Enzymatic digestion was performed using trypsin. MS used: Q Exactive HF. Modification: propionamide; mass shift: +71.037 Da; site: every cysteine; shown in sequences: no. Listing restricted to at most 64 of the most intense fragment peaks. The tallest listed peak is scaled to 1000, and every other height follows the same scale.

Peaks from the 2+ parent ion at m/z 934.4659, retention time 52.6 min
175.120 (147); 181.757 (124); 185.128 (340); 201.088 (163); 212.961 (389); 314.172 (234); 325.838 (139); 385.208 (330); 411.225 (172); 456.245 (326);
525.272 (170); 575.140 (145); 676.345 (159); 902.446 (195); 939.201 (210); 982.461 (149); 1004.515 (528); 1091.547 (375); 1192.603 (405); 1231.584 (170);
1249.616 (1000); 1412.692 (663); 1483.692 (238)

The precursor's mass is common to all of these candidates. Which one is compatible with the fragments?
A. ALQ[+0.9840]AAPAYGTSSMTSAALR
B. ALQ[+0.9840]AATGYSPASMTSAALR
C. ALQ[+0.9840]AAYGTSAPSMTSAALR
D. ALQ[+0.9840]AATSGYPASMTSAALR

Chosen: C (ALQ[+0.9840]AAYGTSAPSMTSAALR). b and y ions matched to peaks: 7 for A, 9 for B, 11 for C and 8 for D.

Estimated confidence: 98%
Explained peaks: 175.120 y1; 185.128 b2; 201.088 internal-Q[+0.9840]A; 314.172 b3; 385.208 b4; 456.245 b5; 1004.515 y10; 1091.547 y11; 1192.603 y12; 1249.616 y13; 1412.692 y14; 1483.692 y15